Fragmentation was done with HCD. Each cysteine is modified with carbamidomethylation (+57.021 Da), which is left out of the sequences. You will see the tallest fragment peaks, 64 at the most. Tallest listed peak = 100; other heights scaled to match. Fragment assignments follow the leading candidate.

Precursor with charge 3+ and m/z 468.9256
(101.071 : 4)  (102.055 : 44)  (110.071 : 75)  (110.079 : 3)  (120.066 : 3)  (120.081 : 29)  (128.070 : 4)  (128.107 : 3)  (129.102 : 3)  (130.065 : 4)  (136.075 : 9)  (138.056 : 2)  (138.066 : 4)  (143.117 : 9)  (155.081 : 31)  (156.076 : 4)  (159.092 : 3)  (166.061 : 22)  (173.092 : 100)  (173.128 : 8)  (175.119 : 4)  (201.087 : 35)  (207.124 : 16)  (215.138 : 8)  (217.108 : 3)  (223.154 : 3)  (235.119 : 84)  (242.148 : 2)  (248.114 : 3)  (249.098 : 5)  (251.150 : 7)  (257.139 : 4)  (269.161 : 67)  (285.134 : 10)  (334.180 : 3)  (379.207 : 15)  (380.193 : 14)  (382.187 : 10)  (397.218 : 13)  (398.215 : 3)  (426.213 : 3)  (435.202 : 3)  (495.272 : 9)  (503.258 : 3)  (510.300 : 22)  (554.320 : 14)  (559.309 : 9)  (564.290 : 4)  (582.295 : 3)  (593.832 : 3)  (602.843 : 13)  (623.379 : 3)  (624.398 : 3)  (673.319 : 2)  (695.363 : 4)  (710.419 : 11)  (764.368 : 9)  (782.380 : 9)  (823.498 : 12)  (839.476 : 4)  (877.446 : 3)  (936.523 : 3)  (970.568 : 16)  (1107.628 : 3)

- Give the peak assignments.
  269.161 -> y2 +HL, 397.218 -> y3 +Q, 510.300 -> y4 +L, 623.379 -> y5 +I, 710.419 -> y6 +S, 823.498 -> y7 +L, 970.568 -> y8 +F, 1107.628 -> y9 +H, 554.320 -> y9++, 602.843 -> y10++ +P, 201.087 -> b2 +AE, 435.202 -> b4 +PH, 782.380 -> b7 +FLS, 251.150 -> y2-H2O, 379.207 -> y3-H2O, 380.193 -> y3-NH3, 593.832 -> y10-H2O++, 764.368 -> b7-H2O, 877.446 -> b8-H2O, 173.092 -> a2, 207.124 -> internal PH-CO, 235.119 -> internal PH, 242.148 -> internal LQ, 257.139 -> internal HF-CO, 285.134 -> internal HF, 382.187 -> internal PHF, 398.215 -> internal HFL, 495.272 -> internal PHFL, 101.071 -> immonium Q, 102.055 -> immonium E, 110.071 -> immonium H, 120.081 -> immonium F

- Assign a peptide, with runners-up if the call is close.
  AEPHFLSILQHL
Confidence: 99%